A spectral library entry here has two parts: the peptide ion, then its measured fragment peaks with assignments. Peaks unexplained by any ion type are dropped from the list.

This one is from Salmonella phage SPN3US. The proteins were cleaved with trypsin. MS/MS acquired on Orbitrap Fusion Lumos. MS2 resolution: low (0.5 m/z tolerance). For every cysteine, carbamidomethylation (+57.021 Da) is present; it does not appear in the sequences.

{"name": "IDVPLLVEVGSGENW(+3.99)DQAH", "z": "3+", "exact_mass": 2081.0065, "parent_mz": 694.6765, "m_z": [110.10, 156.16, 201.12, 211.14, 227.18, 229.13, 328.25, 355.27, 425.26, 470.27, 524.25, 538.29, 581.27, 651.38, 660.35, 774.30, 960.29, 1047.36, 1104.29], "i": [31, 33, 61, 56, 47, 100, 23, 25, 22, 38, 24, 25, 25, 62, 29, 37, 35, 22, 42], "ann": ["imm. H", "y1", "a2", "b2-H2O", "y2", "b2", "b3", "y3", "b4", "y4", "y9(2+)", "b5", "b12-H2O(2+)", "b6", "y5", "y6", "y8", "y9", "y10"]}
Confidence: 90%